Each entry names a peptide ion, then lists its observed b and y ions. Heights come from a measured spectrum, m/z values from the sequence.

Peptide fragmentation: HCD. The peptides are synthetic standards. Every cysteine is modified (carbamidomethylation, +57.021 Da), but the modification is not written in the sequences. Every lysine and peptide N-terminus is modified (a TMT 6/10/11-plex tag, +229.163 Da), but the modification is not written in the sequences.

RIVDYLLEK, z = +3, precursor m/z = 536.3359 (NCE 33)
  193.639 <2> b1++
  299.716 <1> b3++
  309.705 <3> y3++
  357.229 <100> b4++
  376.276 <16> y1
  438.761 <15> b5++
  495.303 <27> b6++
  505.318 <33> y2
  551.845 <18> b7++
  616.366 <6> b8++
  618.402 <24> y3
  713.451 <3> b4
  731.486 <4> y4
  876.514 <3> b5
  894.550 <15> y5
  989.598 <3> b6

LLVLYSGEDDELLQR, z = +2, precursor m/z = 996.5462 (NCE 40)
  175.119 <39> y1
  303.178 <9> y2
  343.254 <100> b1
  416.262 <7> y3
  456.338 <95> b2
  529.346 <21> y4
  555.407 <64> b3
  658.388 <46> y5
  668.491 <34> b4
  773.415 <28> y6
  831.554 <11> b5
  888.442 <7> y7
  918.586 <5> b6
  975.608 <2> b7
  1017.485 <1> y8
  1074.506 <5> y9
  1104.650 <2> b8
  1161.538 <8> y10
  1219.677 <2> b9
  1324.602 <8> y11
  1334.704 <4> b10
  1437.686 <8> y12
  1463.747 <2> b11
  1536.754 <4> y13
  1649.838 <3> y14

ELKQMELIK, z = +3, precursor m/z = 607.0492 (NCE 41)
  359.213 <61> b1
  376.276 <95> y1
  415.281 <23> b3++
  472.297 <28> b2
  479.310 <44> b4++
  489.360 <39> y2
  544.831 <32> b5++
  602.444 <39> y3
  609.352 <100> b6++
  665.894 <41> b7++
  674.425 <15> y7++
  722.436 <13> b8++
  730.967 <16> y8++
  731.486 <34> y4
  829.555 <7> b3
  862.527 <25> y5
  957.613 <7> b4
  990.586 <16> y6
  1088.654 <4> b5
  1217.696 <11> b6
  1330.781 <5> b7
  1443.865 <1> b8

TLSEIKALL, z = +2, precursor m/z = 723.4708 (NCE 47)
  331.218 <74> b1
  444.302 <35> b2
  531.334 <42> b3
  565.863 <25> b6++
  601.381 <8> b7++
  660.377 <100> b4
  673.481 <20> y4
  773.461 <28> b5
  786.565 <9> y5
  915.608 <3> y6
  1002.640 <5> y7

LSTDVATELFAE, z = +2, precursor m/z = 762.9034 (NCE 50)
  148.060 <8> y1
  219.098 <3> y2
  343.254 <13> b1
  430.286 <7> b2
  531.334 <5> b3
  646.361 <100> b4
  745.429 <24> b5
  816.466 <15> b6
  917.514 <2> b7
  1046.557 <2> b8

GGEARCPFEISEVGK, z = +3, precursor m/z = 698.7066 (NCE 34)
  287.192 <7> b1
  344.213 <5> b2
  350.701 <52> b5++
  376.276 <46> y1
  430.716 <29> b6++
  433.297 <100> y2
  473.256 <42> b3
  479.242 <2> b7++
  532.366 <61> y3
  544.293 <13> b4
  552.777 <12> b8++
  617.298 <91> b9++
  661.408 <28> y4
  673.840 <29> b10++
  700.394 <4> b5
  717.356 <18> b11++
  748.440 <70> y5
  781.877 <50> b12++
  811.432 <42> y12++
  831.411 <15> b13++
  859.922 <8> b14++
  860.425 <8> b6
  861.524 <29> y6
  904.464 <4> y14++
  990.567 <8> y7
  1233.588 <6> b9
  1234.688 <11> y9
  1394.719 <3> y10
  1562.747 <2> b12

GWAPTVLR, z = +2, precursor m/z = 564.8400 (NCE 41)
  175.119 <100> y1
  287.192 <21> b1
  288.203 <7> y2
  387.271 <4> y3
  473.271 <32> b2
  488.319 <2> y4
  544.308 <78> b3
  585.372 <22> y5
  641.361 <2> b4
  656.409 <12> y6
  742.409 <47> b5
  841.477 <15> b6
  842.488 <14> y7
  954.561 <15> b7

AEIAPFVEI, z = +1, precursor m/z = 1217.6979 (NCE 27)
  301.207 <4> b1
  430.250 <15> b2
  543.334 <33> b3
  604.334 <13> y5
  614.371 <100> b4
  675.371 <5> y6
  711.424 <4> b5
  858.492 <15> b6
  957.561 <29> b7
  1086.603 <21> b8

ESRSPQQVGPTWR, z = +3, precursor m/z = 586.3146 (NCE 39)
  175.119 <100> y1
  280.153 <10> y4++
  301.677 <54> b3++
  308.664 <2> y5++
  345.193 <19> b4++
  358.198 <2> y6++
  359.213 <20> b1
  361.198 <14> y2
  393.719 <10> b5++
  446.245 <7> b2
  457.748 <24> b6++
  462.246 <8> y3
  521.778 <58> b7++
  534.783 <4> y9++
  559.299 <24> y4
  571.312 <33> b8++
  599.823 <76> b9++
  602.346 <3> b3
  616.320 <86> y5
  648.349 <9> b10++
  656.349 <4> y11++
  689.378 <3> b4
  698.873 <48> b11++
  699.865 <45> y12++
  715.389 <33> y6
  786.431 <4> b5
  791.912 <14> b12++
  843.447 <20> y7
  914.489 <3> b6
  971.506 <4> y8
  1042.548 <3> b7
  1068.558 <17> y9
  1141.616 <1> b8
  1155.591 <5> y10
  1198.638 <2> b9